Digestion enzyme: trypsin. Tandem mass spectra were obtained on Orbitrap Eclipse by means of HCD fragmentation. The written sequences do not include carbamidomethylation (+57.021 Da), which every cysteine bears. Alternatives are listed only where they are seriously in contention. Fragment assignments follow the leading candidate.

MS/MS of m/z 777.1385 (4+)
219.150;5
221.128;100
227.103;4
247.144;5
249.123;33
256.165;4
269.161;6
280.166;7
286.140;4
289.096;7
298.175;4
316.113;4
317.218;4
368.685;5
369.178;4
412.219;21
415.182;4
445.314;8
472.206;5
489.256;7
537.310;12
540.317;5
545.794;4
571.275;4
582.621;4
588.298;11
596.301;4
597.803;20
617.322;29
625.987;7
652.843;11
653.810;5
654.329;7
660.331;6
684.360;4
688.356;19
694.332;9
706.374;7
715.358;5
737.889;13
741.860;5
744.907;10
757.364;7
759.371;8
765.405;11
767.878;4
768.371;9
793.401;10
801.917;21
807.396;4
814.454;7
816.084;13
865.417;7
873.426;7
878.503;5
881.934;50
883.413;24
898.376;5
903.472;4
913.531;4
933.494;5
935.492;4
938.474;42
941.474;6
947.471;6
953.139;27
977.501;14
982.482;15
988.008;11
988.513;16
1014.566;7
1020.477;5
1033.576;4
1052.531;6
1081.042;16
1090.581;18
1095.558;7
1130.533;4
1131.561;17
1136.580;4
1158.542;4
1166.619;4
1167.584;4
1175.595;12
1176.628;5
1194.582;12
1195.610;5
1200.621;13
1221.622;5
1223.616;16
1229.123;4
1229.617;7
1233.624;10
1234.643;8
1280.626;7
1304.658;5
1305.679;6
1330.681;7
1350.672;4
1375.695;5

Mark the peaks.
y3 +AVK 317.218, y4 +K 445.314, y8 903.472, y12 1304.658, y12(2+) 652.843, y13 +A 1375.695, y13(2+) 688.356, y14(2+) +V 737.889, y15(2+) +Q 801.917, y16(2+) +C 881.934, y16(3+) 588.298, y17(2+) +I 938.474, y17(3+) 625.987, y18(2+) +V 988.008, y19(2+) +E 1052.531, y20(2+) +G 1081.042, y21(2+) +T 1131.561, y23(2+) +PS 1223.616, y23(3+) 816.084, y24(2+) +N 1280.626, y27(3+) +PTV 953.139, b2 +TF 249.123, b6 660.331, y15-NH3(2+) 793.401, y16-NH3(2+) 873.426, a2 221.128, internal-PTV-H2O 280.166, internal-PST 286.140, internal-CQ 289.096, internal-PTV 298.175, internal-PTVN 412.219, internal-PSTGE 472.206, internal-PSTGEV 571.275, internal-PTVNPS 596.301, y18(2+) 13C 988.513

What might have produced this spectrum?
TFPTVNPSTGEVICQVAEGSKEDVDKAVK
Confidence in the match: 99%
Alternatives: none found

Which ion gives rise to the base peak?
m/z 221.128 is assigned as a2, that is, the first 2 residues (TF), charge 1+, minus CO.

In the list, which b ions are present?
b2 and b6.

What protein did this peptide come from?
aldehyde dehydrogenase (NAD(+)) (H671_4g11405, A0A061IA65), residues 1002 to 1030; the same sequence is also encoded elsewhere (other genes: 1).

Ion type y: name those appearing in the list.
y3, y4, y8, y12, y13, y14, y15, y16, y17, y18, y19, y20, y21, y23, y24 and y27.